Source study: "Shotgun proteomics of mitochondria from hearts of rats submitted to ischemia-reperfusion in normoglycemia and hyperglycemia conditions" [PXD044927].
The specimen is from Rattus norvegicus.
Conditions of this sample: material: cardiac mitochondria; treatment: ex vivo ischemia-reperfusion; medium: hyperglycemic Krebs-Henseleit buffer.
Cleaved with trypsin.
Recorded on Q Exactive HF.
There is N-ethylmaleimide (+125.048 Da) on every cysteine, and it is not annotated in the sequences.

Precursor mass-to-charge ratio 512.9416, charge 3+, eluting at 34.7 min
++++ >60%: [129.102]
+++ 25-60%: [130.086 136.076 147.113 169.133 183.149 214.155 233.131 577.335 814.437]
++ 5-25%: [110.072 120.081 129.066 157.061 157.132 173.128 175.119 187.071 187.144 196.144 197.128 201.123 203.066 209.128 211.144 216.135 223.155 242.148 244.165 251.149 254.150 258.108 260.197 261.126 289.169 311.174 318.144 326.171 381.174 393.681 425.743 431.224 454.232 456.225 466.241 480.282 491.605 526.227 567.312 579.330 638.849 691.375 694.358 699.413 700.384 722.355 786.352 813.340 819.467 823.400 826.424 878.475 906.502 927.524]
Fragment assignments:
147.11	y1
260.20	y2
480.28	y4
577.34	y5
289.17	y5(2+)
691.38	y6
819.47	y7
906.50	y8
638.85	y12(2+)
261.13	b2
318.14	b3
129.10	y1-H2O
130.09	y1-NH3
197.13	b2-CH4SO
254.15	b3-CH4SO
454.23	b5-CH4SO
567.31	b6-CH4SO
233.13	a2
491.61	precursor-CH4SO(3+)
258.11	internal GEA
431.22	internal PGYI
136.08	imm Y
Matches:
  M(+15.99)LGEALSKNPGYIK (0.99)
Share of listed intensity explained: 46%
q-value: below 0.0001
Species: Rattus norvegicus
Order taken from the database: M1-L2, E4-L6, G11-Y12